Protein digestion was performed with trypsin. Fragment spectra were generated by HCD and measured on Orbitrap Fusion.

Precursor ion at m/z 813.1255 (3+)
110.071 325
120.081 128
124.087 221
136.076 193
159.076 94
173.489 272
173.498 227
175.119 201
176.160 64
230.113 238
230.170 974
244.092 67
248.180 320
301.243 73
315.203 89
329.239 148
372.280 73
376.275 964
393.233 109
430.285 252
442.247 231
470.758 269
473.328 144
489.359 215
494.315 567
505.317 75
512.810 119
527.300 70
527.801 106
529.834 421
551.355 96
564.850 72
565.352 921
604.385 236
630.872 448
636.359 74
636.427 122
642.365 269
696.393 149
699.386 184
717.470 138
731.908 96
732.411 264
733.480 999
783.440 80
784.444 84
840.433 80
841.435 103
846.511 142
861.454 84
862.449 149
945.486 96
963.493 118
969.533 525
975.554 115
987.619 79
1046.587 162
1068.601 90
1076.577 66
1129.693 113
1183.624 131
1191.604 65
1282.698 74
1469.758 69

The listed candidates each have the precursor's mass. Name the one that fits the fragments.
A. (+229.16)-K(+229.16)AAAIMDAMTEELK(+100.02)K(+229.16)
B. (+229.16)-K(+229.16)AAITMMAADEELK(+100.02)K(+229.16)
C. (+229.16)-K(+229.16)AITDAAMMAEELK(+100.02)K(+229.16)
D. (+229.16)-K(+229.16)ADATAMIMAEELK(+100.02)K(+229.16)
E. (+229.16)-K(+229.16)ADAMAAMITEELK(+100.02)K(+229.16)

(+229.16)-K(+229.16)AITDAAMMAEELK(+100.02)K(+229.16), option C. Matches (b and y ions) = 6 for A, 6 for B, 14 for C, 9 for D and 8 for E.

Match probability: 90%
Marked peaks: 230.170 is whole tag, 376.275 is y1, 565.352 is b7²⁺, 494.315 is b5²⁺, 630.872 is b8²⁺, 529.834 is b6²⁺, 604.385 is y2, 1046.587 is y6, 696.393 is b9²⁺, 846.511 is y4, 717.470 is y3, 975.554 is y5, 1129.693 is b7, 731.908 is b10²⁺, 987.619 is b5